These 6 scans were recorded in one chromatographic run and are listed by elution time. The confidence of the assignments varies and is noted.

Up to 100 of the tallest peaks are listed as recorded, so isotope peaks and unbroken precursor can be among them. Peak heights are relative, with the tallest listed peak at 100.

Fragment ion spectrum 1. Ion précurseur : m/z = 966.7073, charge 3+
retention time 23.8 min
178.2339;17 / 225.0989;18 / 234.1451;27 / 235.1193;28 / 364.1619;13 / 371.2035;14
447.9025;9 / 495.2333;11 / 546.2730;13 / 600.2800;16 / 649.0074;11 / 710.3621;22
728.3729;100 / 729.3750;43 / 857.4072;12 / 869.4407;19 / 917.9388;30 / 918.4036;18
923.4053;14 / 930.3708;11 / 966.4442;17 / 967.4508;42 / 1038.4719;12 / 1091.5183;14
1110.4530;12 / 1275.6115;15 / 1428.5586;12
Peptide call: DTDS[Phospho]TGS[Phospho]PDRDGMQPSPHEPPYHSK (less likely, 30%) / DT[Phospho]DSTGS[Phospho]PDRDGMQPSPHEPPYHSK (less likely, 20%) / DTDST[Phospho]GS[Phospho]PDRDGMQPSPHEPPYHSK (less likely, 15%) / DTDS[Phospho]T[Phospho]GSPDRDGMQPSPHEPPYHSK (less likely, 5%) / something unlisted (less likely, 30%)
Localization is not certain.
Annotation, assuming the first: [(225.0989, "int HS"), (234.1451, "y2"), (235.1193, "int PH"), (364.1619, "int PHE"), (371.2035, "y3"), (495.2333, "int PPYH"), (710.3621, "y6-H2O"), (728.3729, "y6"), (729.3750, "y6+i"), (857.4072, "y7"), (1091.5183, "y9"), (1275.6115, "y11")]

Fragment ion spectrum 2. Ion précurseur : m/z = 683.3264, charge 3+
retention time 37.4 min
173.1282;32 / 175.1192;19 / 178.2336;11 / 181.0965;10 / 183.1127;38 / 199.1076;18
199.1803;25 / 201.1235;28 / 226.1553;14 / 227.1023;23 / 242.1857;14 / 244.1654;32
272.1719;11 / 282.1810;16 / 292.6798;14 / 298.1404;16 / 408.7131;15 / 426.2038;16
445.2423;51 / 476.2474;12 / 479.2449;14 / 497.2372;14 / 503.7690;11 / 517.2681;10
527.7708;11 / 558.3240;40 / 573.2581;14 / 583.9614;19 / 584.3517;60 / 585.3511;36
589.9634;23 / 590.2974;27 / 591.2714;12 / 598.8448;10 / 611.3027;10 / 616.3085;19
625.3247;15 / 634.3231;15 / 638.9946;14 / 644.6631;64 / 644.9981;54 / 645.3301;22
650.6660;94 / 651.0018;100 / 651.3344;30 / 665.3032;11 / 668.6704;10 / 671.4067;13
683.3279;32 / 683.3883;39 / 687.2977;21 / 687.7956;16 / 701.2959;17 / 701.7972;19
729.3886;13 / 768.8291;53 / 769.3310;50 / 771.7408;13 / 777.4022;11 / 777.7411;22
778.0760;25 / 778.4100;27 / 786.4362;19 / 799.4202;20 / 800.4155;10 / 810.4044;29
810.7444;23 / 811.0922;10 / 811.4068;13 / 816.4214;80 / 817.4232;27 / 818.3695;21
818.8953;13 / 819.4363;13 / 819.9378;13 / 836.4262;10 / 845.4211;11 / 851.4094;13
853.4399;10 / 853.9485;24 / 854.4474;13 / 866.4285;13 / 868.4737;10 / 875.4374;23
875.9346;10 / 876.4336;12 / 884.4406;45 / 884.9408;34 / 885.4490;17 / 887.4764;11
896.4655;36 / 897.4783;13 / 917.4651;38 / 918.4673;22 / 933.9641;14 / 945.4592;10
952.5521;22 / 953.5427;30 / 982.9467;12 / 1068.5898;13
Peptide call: S[Phospho]LPDRTPFHTSLHSGTSK (about even, 55%) / SLPDRT[Phospho]PFHTSLHSGTSK (less likely, 35%)
Localization is not certain.
Annotation, assuming the first: [(183.1127, "b2-H3PO4"), (408.7131, "y8^2"), (479.2449, "y5"), (517.2681, "b9-H3PO4^2"), (527.7708, "y10^2"), (589.9634, "y16^3"), (590.2974, "y16^3+i"), (611.3027, "b11-H3PO4^2"), (616.3085, "y6"), (650.6660, "parent-H3PO4^3"), (651.0018, "parent-H3PO4^3+i"), (651.3344, "parent-H3PO4^3+2i"), (683.3279, "parent^3"), (729.3886, "y7"), (816.4214, "y8"), (817.4232, "y8+i"), (875.4374, "y16-H2O^2"), (875.9346, "y16-H2O^2+i"), (876.4336, "y16-H2O^2+2i"), (884.4406, "y16^2"), (884.9408, "y16^2+i"), (885.4490, "y16^2+2i"), (896.4655, "b8-H3PO4"), (917.4651, "y9"), (918.4673, "y9+i")]

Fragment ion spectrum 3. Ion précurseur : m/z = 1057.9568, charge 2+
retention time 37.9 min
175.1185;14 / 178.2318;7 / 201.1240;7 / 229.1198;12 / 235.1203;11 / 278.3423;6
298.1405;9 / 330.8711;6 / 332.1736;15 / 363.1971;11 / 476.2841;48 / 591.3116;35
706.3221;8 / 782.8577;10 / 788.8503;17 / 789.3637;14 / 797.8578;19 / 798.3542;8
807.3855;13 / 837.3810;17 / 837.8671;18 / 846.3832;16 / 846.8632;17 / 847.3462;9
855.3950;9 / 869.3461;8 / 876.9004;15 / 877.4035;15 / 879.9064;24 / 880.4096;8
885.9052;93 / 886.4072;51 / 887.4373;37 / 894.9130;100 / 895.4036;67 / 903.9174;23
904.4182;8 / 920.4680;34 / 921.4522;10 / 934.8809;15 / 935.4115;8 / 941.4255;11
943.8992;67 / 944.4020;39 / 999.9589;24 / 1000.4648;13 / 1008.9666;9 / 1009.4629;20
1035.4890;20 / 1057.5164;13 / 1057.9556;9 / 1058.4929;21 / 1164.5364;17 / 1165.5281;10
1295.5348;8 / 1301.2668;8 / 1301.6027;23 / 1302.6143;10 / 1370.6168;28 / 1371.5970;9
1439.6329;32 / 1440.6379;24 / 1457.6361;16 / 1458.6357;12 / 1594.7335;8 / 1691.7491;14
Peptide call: VEPPHSS[Phospho]HEDLTDDLSTR (more likely than not, 75%) / VEPPHS[Phospho]SHEDLTDDLSTR (less likely, 25%)
Localization is not certain.
Annotation, assuming the first: [(175.1185, "y1"), (201.1240, "a2"), (229.1198, "b2"), (235.1203, "int PH"), (332.1736, "int PPH"), (363.1971, "y3"), (476.2841, "y4"), (591.3116, "y5"), (789.3637, "y7-H2O"), (797.8578, "y14-H3PO4^2"), (798.3542, "y14-H3PO4^2+i"), (807.3855, "y7"), (846.3832, "y15-H3PO4^2"), (846.8632, "y14^2"), (894.9130, "y16-H3PO4^2"), (920.4680, "y8"), (934.8809, "y16-H2O^2"), (943.8992, "y16^2"), (944.4020, "y16^2+i"), (1008.9666, "parent-H3PO4^2"), (1009.4629, "parent-H3PO4^2+i"), (1035.4890, "y9"), (1057.9556, "parent^2"), (1164.5364, "y10"), (1301.6027, "y11"), (1302.6143, "y11+i"), (1370.6168, "y12-H3PO4"), (1457.6361, "y13-H3PO4"), (1458.6357, "y13-H3PO4+i"), (1594.7335, "y14-H3PO4"), (1691.7491, "y15-H3PO4")]

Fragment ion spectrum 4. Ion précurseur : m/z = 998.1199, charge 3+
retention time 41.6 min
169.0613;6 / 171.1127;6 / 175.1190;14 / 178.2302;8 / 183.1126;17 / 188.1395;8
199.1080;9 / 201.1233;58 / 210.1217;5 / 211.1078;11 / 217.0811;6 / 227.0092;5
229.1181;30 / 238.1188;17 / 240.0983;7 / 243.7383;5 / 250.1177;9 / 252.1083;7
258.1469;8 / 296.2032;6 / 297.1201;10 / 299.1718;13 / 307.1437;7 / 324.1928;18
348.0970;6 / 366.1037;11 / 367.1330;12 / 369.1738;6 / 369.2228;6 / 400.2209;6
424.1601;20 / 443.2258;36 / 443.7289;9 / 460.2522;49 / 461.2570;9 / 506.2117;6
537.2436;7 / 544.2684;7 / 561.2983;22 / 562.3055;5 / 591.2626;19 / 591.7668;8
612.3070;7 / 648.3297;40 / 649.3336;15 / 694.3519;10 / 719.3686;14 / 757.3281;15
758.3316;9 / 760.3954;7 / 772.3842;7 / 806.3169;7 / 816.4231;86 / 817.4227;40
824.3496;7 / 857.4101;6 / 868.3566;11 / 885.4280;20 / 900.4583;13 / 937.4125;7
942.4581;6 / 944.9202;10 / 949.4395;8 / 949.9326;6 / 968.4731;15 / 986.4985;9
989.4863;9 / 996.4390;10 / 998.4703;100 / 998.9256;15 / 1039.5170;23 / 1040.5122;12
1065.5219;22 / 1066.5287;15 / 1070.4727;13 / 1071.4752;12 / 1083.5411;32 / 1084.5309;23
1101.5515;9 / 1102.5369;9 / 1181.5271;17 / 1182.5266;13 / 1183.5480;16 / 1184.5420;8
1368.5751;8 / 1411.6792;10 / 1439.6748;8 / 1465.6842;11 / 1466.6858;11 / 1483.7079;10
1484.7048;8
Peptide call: EVLGQQGYIGHGGDPSSEPTS[Phospho]PASTPSTR (highly likely, 85%) / something unlisted (less likely, 15%)
Annotation: [(171.1127, "int LG"), (175.1190, "y1"), (199.1080, "int PT"), (201.1233, "a2"), (211.1078, "b2-H2O"), (217.0811, "int SE"), (229.1181, "b2"), (252.1083, "int GHG"), (299.1718, "int LGQ"), (324.1928, "b3-H2O"), (348.0970, "int PTS[Phospho]-H2O"), (366.1037, "int PTS[Phospho]"), (367.1330, "int HGGD"), (443.2258, "y4-NH3"), (460.2522, "y4"), (461.2570, "y4+i"), (544.2684, "y5-NH3"), (561.2983, "y5"), (562.3055, "y5+i"), (591.2626, "y11^2"), (591.7668, "y11^2+i"), (648.3297, "y6"), (649.3336, "y6+i"), (694.3519, "b7-H2O"), (719.3686, "y7"), (816.4231, "y8"), (817.4227, "y8+i"), (857.4101, "b8-H2O"), (868.3566, "y17-H2O^2"), (986.4985, "y10-H3PO4"), (1083.5411, "y11-H3PO4"), (1181.5271, "y11"), (1182.5266, "y11+i"), (1483.7079, "y15-H3PO4"), (1484.7048, "y15-H3PO4+i")]

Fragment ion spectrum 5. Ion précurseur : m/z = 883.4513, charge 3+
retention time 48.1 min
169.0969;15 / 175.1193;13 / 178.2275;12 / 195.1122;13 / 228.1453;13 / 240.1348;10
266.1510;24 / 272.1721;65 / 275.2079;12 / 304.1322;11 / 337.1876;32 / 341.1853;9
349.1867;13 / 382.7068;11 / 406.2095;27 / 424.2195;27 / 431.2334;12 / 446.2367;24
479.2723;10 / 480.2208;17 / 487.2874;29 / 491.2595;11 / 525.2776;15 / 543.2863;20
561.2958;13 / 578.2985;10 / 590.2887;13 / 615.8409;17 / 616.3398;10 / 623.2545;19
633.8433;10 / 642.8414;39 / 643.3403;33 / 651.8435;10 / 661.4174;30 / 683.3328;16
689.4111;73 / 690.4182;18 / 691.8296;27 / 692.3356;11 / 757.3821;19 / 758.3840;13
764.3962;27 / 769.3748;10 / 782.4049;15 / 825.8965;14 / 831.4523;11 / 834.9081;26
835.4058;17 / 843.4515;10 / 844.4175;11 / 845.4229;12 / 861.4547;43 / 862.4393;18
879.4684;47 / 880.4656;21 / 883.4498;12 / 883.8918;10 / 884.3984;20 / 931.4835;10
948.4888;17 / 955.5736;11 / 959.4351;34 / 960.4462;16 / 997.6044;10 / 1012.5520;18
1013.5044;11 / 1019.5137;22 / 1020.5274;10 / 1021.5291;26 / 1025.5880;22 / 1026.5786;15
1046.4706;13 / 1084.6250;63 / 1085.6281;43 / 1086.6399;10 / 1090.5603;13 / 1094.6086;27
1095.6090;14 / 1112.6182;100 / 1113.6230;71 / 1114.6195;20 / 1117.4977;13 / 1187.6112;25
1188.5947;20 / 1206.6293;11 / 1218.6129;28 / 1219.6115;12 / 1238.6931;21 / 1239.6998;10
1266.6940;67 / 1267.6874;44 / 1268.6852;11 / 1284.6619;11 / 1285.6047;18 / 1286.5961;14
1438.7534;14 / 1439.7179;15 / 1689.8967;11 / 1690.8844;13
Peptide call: RAPPGPLPPAASPGPPAASPPAAPSS[Phospho]PR (highly likely, 90%) / RAPPGPLPPAASPGPPAASPPAAPS[Phospho]SPR (less likely, 5%)
Localization is not certain.
Annotation, assuming the first: [(169.0969, "int AP"), (175.1193, "y1"), (195.1122, "int PP"), (228.1453, "b2"), (240.1348, "int PAA"), (266.1510, "int APP"), (272.1721, "y2"), (337.1876, "int PPAA"), (349.1867, "int PPGP"), (382.7068, "y8-H3PO4^2"), (424.2195, "int PPAAS"), (431.2334, "y9-H3PO4^2"), (479.2723, "b5"), (480.2208, "y9^2"), (491.2595, "int PGPPAA"), (525.2776, "y5-H3PO4"), (623.2545, "y5"), (633.8433, "b14^2"), (642.8414, "y14-H3PO4^2"), (643.3403, "y14-H3PO4^2+i"), (661.4174, "a7"), (689.4111, "b7"), (690.4182, "b7+i"), (691.8296, "y14^2"), (692.3356, "y14^2+i"), (764.3962, "y8-H3PO4"), (861.4547, "y9-H3PO4"), (883.4498, "parent^3"), (931.4835, "y21-H3PO4^2"), (948.4888, "y10-H3PO4"), (959.4351, "y9"), (960.4462, "y9+i"), (1019.5137, "y11-H3PO4"), (1025.5880, "b11"), (1046.4706, "y10"), (1084.6250, "a12"), (1085.6281, "a12+i"), (1086.6399, "a12+2i"), (1090.5603, "y12-H3PO4"), (1094.6086, "b12-H2O"), (1095.6090, "b12-H2O+i"), (1112.6182, "b12"), (1113.6230, "b12+i"), (1114.6195, "b12+2i"), (1117.4977, "y11"), (1187.6112, "y13-H3PO4"), (1238.6931, "a14"), (1239.6998, "a14+i"), (1266.6940, "b14"), (1267.6874, "b14+i"), (1268.6852, "b14+2i"), (1284.6619, "y14-H3PO4"), (1285.6047, "y13"), (1438.7534, "y16-H3PO4"), (1689.8967, "b19")]

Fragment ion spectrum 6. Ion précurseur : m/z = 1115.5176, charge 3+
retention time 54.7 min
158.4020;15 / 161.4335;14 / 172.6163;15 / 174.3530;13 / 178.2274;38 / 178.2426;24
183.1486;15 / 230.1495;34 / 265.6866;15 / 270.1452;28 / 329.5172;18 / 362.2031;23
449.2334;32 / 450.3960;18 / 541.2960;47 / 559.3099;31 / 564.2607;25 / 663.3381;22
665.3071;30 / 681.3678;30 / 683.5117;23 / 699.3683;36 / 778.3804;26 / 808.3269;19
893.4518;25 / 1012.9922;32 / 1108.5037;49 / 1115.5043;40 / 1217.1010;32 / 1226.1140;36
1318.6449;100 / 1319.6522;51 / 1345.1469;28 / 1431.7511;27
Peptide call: ETTKVGT[Phospho]PTDIHS[Phospho]EKELPITNDITDSSQK (about even, 55%) / ETTKVGT[Phospho]PT[Phospho]DIHSEKELPITNDITDSSQK (less likely, 20%) / ETTKVGTPT[Phospho]DIHS[Phospho]EKELPITNDITDSSQK (less likely, 10%) / something unlisted (less likely, 15%)
Localization is not certain.
Annotation, assuming the first: [(230.1495, "int TK"), (362.2031, "y3"), (449.2334, "y4"), (541.2960, "b5-H2O"), (559.3099, "b5"), (564.2607, "y5"), (665.3071, "y6"), (699.3683, "b7-H3PO4"), (778.3804, "y7"), (1108.5037, "y10"), (1115.5043, "parent^3"), (1318.6449, "y12"), (1319.6522, "y12+i")]

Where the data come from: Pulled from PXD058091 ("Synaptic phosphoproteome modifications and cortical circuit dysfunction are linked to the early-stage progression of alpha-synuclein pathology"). The biological material was derived from Mus musculus. Cortex homogenized in ammonium bicarbonate with inhibitors, acetone precipitated, reduced/alkylated (iodoethanol), barocycler trypsin digestion, C18 desalting, PolyMAC phosphopeptide enrichment; nanoLC C18 160-min gradient, Orbitrap Fusion Lumos DDA HCD. Recorded for this sample: strain: C57; material: sensorimotor cortex homogenate; treatment: monomeric alpha-synuclein (control); time: 3 months post-injection; extract: phosphopeptide enrichment (PolyMAC). The proteins underwent trypsin digestion. Mass spectrometer: Orbitrap Fusion Lumos. Fragmentation method: HCD.